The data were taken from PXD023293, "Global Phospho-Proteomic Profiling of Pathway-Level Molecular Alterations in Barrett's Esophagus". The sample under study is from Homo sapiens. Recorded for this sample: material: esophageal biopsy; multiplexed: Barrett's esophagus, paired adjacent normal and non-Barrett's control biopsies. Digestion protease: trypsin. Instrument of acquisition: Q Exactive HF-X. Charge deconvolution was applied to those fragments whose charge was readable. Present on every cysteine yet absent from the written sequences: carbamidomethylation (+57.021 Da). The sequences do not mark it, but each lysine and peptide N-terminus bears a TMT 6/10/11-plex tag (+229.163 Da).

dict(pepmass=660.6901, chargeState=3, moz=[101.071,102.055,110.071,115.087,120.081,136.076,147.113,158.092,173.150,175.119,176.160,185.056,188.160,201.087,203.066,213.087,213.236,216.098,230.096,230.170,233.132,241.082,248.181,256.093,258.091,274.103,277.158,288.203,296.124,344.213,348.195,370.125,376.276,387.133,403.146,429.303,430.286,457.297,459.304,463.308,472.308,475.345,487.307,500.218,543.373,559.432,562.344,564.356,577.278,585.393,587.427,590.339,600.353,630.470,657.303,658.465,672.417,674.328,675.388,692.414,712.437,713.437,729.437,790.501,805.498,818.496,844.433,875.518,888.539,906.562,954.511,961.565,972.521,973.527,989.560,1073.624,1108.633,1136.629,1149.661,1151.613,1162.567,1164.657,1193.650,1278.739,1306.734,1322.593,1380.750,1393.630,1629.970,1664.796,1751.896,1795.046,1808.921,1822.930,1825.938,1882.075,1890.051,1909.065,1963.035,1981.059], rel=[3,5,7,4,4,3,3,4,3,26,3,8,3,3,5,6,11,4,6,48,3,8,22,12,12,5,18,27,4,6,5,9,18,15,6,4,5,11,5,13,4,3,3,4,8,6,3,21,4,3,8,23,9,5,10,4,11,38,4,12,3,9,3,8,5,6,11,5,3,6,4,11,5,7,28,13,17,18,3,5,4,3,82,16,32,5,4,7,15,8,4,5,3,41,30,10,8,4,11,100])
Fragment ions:
Imm-E: 102.055
Imm-F: 120.081
y1-17: 158.092
y1: 175.119
cleaved tag: 230.170
y2: 288.203
int. PCE: 387.133
int. IPCE: 500.218
a1: 559.432
y4: 577.278
b1: 587.427
a2: 630.470
y5-17: 657.303
b2: 658.465
y5: 674.328
a3: 790.501
b3: 818.496
y7: 844.433
b4: 875.518
a5: 961.565
b5: 989.560
a6: 1108.633
b6: 1136.629
y10: 1162.567
b7: 1193.650
a8: 1278.739
b8: 1306.734
y11: 1322.593
y12: 1393.630
Proposed sequence: KACGNFGIPCELR
Confidence in the match: 99%
Close rivals: nothing close
Mods: only the fixed ones
Molecular formula: C80[13C]8H144N22[15N]2O23S2
Calculated mass: 1979.0487 Da
Species: Homo sapiens
Precursor neutral mass: 1979.048 Da